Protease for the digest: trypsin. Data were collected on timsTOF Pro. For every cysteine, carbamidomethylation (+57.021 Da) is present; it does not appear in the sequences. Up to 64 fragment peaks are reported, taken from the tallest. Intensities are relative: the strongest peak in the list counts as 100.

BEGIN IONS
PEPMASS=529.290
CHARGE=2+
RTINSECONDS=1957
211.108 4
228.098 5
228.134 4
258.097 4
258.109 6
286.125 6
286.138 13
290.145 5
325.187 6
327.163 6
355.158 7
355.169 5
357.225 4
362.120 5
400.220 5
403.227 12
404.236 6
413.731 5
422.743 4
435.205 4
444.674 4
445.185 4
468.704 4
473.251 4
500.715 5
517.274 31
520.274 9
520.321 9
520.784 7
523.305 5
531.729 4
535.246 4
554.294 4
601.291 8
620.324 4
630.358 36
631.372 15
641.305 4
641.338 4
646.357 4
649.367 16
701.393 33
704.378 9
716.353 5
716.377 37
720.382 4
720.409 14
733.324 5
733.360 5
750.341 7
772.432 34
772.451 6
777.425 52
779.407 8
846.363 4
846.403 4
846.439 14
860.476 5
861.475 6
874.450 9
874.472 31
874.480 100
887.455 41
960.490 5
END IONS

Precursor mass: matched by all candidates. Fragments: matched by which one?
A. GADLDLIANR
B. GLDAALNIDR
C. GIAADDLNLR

Choice B (GLDAALNIDR). Matches (b and y ions) = 1 for A, 8 for B and 2 for C.

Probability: 0.90
Ion assignments: 290.145 [y2+] | 403.227 [y3+] | 517.274 [y4+] | 630.358 [y5+] | 701.393 [y6+] | 772.432 [y7+] | 887.455 [y8+] | 286.138 [b3+] | 520.274 [prec-H2O++] | 258.109 [int(DAA)]
Further peaks fit a co-eluting peptide: LAPGAEVFVR (2+), giving 520.321 [y4+] | 649.367 [y5+] | 777.425 [y7+] | 874.472 [y8+]